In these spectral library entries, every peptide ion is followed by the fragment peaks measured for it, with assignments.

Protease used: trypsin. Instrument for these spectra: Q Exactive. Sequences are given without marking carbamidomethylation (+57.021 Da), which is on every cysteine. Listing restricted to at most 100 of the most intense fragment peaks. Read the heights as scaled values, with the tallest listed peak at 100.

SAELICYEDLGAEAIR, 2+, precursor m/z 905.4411
101.071; 4
102.056; 28 "Imm-E"
104.053; 3
111.996; 6
112.392; 3
119.049; 5
120.081; 4
121.649; 3
129.103; 31
130.087; 8
133.044; 5 "Imm-C(cam)"
136.076; 73 "Imm-Y"
141.065; 5 "b2-H2O"
147.113; 10
155.019; 3
157.134; 11
158.093; 9 "y1-NH3"
159.077; 63 "b2"
169.134; 7
175.120; 32 "y1"
183.076; 5 "internal AE-H2O"
185.092; 40
186.087; 4
186.125; 7
200.103; 20
201.088; 6 "internal AE"
201.123; 8 "internal DL-CO"
203.102; 6
211.108; 5
211.753; 3
215.139; 8 "internal EL-CO"
219.243; 3
228.135; 4
229.118; 16 "internal DL"
243.135; 8 "internal EL"
249.160; 5
250.118; 5
254.150; 4
256.129; 56
257.163; 4
261.155; 33
270.110; 5 "b3-H2O"
272.160; 4
274.142; 25
274.187; 20
278.114; 4
284.162; 4
286.176; 4
288.119; 100 "b3"
290.114; 6
296.107; 6 "internal CY-CO"
324.100; 4 "internal CY"
332.193; 8
347.172; 4
353.182; 4
355.197; 4
359.236; 14 "y3"
373.208; 6 "a4"
383.194; 6 "b4-H2O"
400.178; 4
401.205; 34 "b4"
446.236; 7
481.436; 4
539.258; 10
559.315; 8 "y5"
568.171; 5 "internal CYED"
577.274; 9
583.291; 4
616.339; 20 "y6"
630.354; 6
692.299; 7
729.431; 36 "y7"
730.411; 9
788.423; 24
842.504; 7
844.446; 19 "y8"
901.505; 8
973.488; 20 "y9"
1002.554; 53
1009.533; 9
1084.488; 7
1115.623; 7
1136.550; 31 "y10"
1172.654; 15
1173.636; 19
1197.551; 7
1237.632; 7
1259.684; 28
1279.546; 10 "y11-NH3"
1296.584; 80 "y11"
1297.606; 56
1298.583; 10
1409.669; 51 "y12"
1422.771; 40
1423.743; 28
Confidence: confident, 99%

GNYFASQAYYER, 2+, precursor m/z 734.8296
101.071; 7 "Imm-Q"
102.056; 3 "Imm-E"
120.081; 29 "Imm-F"
127.051; 6
136.076; 100 "Imm-Y"
155.045; 3 "b2-NH3"
159.077; 4 "internal AS"
169.134; 6
172.072; 28 "b2"
175.120; 22 "y1"
191.118; 4
228.135; 5
229.093; 7
243.776; 3
261.608; 4
269.127; 4
283.144; 5
290.115; 9
307.140; 4 "a3"
335.135; 8 "b3"
450.195; 5 "y3-NH3"
630.286; 7 "y4"
701.325; 5 "y5"
900.416; 7
916.413; 40 "y7"
987.439; 48 "y8"
996.480; 18
1018.558; 7
1134.509; 23 "y9"
Confidence: confident, 99%

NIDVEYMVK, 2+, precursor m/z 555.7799
101.071; 4
102.055; 10 "Imm-E"
110.072; 5
112.007; 6
112.078; 3
120.081; 42
129.102; 35 "y1-H2O"
130.086; 15 "y1-NH3"
136.076; 20 "Imm-Y"
141.103; 17
147.113; 26 "y1"
155.118; 26
158.964; 8
164.865; 3
169.098; 3
173.128; 4
175.119; 13
182.046; 5
183.113; 28
185.165; 6
187.108; 17
198.219; 4
200.140; 100 "a2"
201.123; 6
203.722; 3
213.157; 3
215.103; 20
228.134; 8 "b2"
246.180; 13 "y2"
249.122; 4
261.153; 4
293.114; 8
295.112; 5
309.108; 4
329.479; 5
344.146; 36 "internal DVE"
363.989; 4
377.223; 9 "y3"
392.183; 4 "internal VEY"
435.025; 4
441.698; 4
507.206; 17 "internal DVEY"
540.285; 8 "y4"
667.787; 5
669.327; 6 "y5"
692.396; 8
693.387; 7
798.252; 5
883.430; 10 "y7"
Confidence: confident, 99%